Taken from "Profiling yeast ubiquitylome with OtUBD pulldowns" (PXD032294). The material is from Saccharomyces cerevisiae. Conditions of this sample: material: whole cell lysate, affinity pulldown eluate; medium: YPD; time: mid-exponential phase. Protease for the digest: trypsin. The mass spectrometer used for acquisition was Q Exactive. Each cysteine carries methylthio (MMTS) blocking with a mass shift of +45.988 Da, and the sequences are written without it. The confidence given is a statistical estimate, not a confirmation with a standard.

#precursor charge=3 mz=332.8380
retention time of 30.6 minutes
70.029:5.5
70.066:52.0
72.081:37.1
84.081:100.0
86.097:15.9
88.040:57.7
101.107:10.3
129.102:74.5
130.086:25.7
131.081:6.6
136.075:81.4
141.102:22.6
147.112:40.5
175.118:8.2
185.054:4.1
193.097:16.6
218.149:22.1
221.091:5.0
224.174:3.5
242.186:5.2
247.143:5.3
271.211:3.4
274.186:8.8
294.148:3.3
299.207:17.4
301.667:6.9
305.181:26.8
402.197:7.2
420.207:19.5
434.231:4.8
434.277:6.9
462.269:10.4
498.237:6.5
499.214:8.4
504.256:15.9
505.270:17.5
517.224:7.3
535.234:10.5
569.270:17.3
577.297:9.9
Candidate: KIGYDDSAK - 99%
Modified residues: none
Precursor error: -0.2 ppm
Explained intensity: 74%
Backbone bonds with an ion: 7 of 8
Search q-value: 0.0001
Precursor neutral mass: 995.492 Da
Order not fixed by the main ion series: K1-I2
Peak identities:
70.029:5.5 <?>
70.066:52.0 <?>
72.081:37.1 <?>
84.081:100.0 <Imm-K-NH3>
86.097:15.9 <Imm-L/I>
88.040:57.7 <Imm-D>
101.107:10.3 <a1>
129.102:74.5 <y1-H2O>
130.086:25.7 <y1-NH3>
131.081:6.6 <?>
136.075:81.4 <Imm-Y>
141.102:22.6 <b3-H2O(2+)>
147.112:40.5 <y1>
175.118:8.2 <?>
185.054:4.1 <?>
193.097:16.6 <int(GY-CO)>
218.149:22.1 <y2>
221.091:5.0 <int(GY)>
224.174:3.5 <b2-H2O>
242.186:5.2 <b2>
247.143:5.3 <?>
271.211:3.4 <a3>
274.186:8.8 <?>
294.148:3.3 <?>
299.207:17.4 <b3>
301.667:6.9 <?>
305.181:26.8 <y3>
402.197:7.2 <y4-H2O>
420.207:19.5 <y4>
434.231:4.8 <?>
434.277:6.9 <a4>
462.269:10.4 <b4>
498.237:6.5 <?>
499.214:8.4 <?>
504.256:15.9 <?>
505.270:17.5 <?>
517.224:7.3 <y5-H2O>
535.234:10.5 <y5>
569.270:17.3 <?>
577.297:9.9 <b5>